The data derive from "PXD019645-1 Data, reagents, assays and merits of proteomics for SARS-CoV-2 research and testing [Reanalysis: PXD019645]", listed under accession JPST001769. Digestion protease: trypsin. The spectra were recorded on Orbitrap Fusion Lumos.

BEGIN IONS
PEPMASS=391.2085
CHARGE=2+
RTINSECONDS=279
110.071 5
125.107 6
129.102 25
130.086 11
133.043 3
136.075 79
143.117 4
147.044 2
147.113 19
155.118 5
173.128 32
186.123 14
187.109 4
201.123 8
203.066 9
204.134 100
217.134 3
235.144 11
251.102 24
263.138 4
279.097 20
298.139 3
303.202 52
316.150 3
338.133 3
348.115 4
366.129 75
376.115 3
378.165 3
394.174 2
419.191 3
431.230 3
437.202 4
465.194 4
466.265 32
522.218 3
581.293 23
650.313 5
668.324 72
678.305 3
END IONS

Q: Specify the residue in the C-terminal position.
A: Lysine, symbol K.

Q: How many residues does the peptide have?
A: Its length is 7 residues.

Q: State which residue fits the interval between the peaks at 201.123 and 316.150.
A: The separation is 115.027, consistent with aspartate (D) at residue mass 115.027.

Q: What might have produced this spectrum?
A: LSDYVGK
Estimated confidence: very high, 99%
Lower-ranked matches: none in contention

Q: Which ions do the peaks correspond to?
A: y1-H2O = 129.102, y1-NH3 = 130.086, immonium Y = 136.075, y1 = 147.113, a2 = 173.128, y2-H2O = 186.123, y2-NH3 = 187.109, b2 = 201.123, int(SD) = 203.066, y2 = 204.134, int(YV-CO) = 235.144, int(DY-CO) = 251.102, int(YV) = 263.138, int(DY) = 279.097, b3-H2O = 298.139, y3 = 303.202, b3 = 316.150, int(SDY-H2O) = 348.115, int(SDY) = 366.129, int(DYV) = 378.165, int(SDYV) = 465.194, y4 = 466.265, y5 = 581.293, y6-H2O = 650.313, y6 = 668.324

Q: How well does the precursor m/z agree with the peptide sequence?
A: The error is +0.9 ppm relative to the theoretical m/z of 391.2082.